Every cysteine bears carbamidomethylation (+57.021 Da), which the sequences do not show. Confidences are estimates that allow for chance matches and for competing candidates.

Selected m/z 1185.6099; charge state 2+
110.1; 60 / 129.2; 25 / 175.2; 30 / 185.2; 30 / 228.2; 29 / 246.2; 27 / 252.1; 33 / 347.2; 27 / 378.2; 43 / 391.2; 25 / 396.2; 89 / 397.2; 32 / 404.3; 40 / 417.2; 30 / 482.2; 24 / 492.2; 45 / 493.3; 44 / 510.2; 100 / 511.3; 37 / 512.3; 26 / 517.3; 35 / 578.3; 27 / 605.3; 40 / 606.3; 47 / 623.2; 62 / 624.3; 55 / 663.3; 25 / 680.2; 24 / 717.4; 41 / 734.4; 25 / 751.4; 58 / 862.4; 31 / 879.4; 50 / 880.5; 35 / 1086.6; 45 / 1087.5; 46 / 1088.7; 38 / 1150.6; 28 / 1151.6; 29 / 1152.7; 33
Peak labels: 175.2 y1+ +R, 246.2 y2+ +A, 347.2 y3+ +T, 404.3 y4+ +G, 517.3 y5+ +L, 680.2 y6+ +Y, 1150.6 y10+, 396.2 b3+ +EEH, 510.2 b4+ +N, 623.2 b5+ +L, 751.4 b6+ +Q, 879.4 b7+ +Q, 228.2 y2-H2O+, 663.3 y6-NH3+, 378.2 b3-H2O+, 492.2 b4-H2O+, 605.3 b5-H2O+, 606.3 b5-NH3+, 734.4 b6-NH3+, 862.4 b7-NH3+, 482.2 a4+, 110.1 H immonium, 397.2 b3+ 13C, 511.3 b4+ 13C, 880.5 b7+ 13C
Suggested sequence: EEHNLQQVELPLM[+15.9949]LYLGTAR
Confidence: high
Modifications: oxidation on M13
Chemical formula: C104H168N28O33S
Calculated monoisotopic mass: 2369.2049 Da
Precursor mass error: +0.1 ppm
Share of listed intensity explained: 66%
Neutral mass: 2369.205 Da
Residues the ladder does not order: E1-H3, V8-L10, P11-L14

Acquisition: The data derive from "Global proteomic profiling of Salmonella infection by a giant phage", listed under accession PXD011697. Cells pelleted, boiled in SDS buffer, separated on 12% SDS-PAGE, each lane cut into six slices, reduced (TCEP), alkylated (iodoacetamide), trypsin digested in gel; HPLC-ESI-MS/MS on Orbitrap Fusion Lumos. Sample details: organism: Salmonella enterica serovar Typhimurium; material: cells; medium: M9CA medium with glucose. Enzyme: trypsin. The peptides were measured on Orbitrap Fusion Lumos. Fragments were measured at unit resolution, so match them within 0.5 m/z.